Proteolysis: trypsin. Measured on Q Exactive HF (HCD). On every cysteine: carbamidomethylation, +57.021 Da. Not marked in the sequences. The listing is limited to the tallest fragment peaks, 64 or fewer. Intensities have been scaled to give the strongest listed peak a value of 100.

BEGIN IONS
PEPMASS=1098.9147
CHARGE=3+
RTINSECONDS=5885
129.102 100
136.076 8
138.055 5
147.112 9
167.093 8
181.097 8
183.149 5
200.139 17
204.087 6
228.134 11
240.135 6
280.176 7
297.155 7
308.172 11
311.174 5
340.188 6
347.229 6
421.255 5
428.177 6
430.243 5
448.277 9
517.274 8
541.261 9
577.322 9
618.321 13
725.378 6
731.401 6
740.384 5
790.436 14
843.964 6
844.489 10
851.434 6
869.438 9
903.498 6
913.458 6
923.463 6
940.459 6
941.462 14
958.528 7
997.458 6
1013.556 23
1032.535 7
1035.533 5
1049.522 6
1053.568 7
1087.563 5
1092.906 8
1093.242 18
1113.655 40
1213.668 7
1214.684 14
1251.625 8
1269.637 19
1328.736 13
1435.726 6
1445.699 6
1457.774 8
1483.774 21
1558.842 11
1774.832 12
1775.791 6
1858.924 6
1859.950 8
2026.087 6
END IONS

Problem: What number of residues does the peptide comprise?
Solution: It has 30 residues.

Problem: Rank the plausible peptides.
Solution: {"EAKPSENIAITDPIEKTENTPLINVETTVK": "very strong"}

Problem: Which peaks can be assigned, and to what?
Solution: 129.10 is y1-H2O | 147.11 is y1 | 200.14 is int. AK | 228.13 is int. NI | 311.17 is b3-H2O | 340.19 is int. PIE | 347.23 is y3 | 428.18 is int. PSEN | 448.28 is y4 | 541.26 is int. PSENI | 577.32 is y5 | 740.38 is b14++ | 790.44 is y7 | 843.96 is y15++ | 851.43 is b8-H2O | 869.44 is b8 | 903.50 is y8 | 923.46 is b9-NH3 | 940.46 is b9 | 1013.56 is y18++ | 1035.53 is b10-H2O | 1053.57 is b10 | 1092.91 is precursor-H2O+++ | 1093.24 is precursor-NH3+++ | 1113.66 is y10 | 1213.67 is y22++ | 1214.68 is y11 | 1251.63 is b12-H2O | 1269.64 is b12 | 1328.74 is y12 | 1457.77 is y13 | 1483.77 is y27++ | 1558.84 is y14 | 2026.09 is y18